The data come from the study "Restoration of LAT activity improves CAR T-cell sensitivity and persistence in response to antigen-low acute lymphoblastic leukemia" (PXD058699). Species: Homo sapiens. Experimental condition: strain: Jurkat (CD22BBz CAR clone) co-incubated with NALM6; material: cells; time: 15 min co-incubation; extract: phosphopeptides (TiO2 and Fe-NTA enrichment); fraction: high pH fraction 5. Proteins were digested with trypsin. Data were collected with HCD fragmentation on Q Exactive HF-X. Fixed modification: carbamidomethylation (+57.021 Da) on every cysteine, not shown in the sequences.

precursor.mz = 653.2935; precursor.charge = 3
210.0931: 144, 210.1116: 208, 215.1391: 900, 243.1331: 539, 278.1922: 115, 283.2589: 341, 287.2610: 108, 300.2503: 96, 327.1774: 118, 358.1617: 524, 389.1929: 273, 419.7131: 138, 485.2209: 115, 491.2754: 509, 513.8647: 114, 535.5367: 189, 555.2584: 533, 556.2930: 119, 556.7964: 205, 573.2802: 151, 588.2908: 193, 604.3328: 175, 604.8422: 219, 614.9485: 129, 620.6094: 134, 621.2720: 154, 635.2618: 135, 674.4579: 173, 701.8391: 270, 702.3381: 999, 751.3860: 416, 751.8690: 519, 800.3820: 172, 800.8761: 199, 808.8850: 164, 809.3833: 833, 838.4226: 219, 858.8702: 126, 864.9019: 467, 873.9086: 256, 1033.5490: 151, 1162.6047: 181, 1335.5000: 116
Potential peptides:
1) IEDVGS(+79.97)DEEDDSGK(+4.03)DK(+4.03)K(+4.03) (0.99)
Modifications: phosphorylation on S6, a SILAC label on K14, a SILAC label on K16 and a SILAC label on K17
Explained intensity: 47%
Measured neutral mass: 1956.859 Da
Assigned peaks: a_2 at 215.1391 | b_2 at 243.1331 | y_2 at 283.2589 | b_3 at 358.1617 | y_10-NH3²⁺ at 573.2802 | y_6 at 674.4579 | y_13-H3PO4²⁺ at 702.3381 | y_14-H3PO4²⁺ at 751.8690 | y_15-H3PO4²⁺ at 809.3833 | y_16-H3PO4²⁺ at 873.9086 | y_9 at 1033.5490 | y_10 at 1162.6047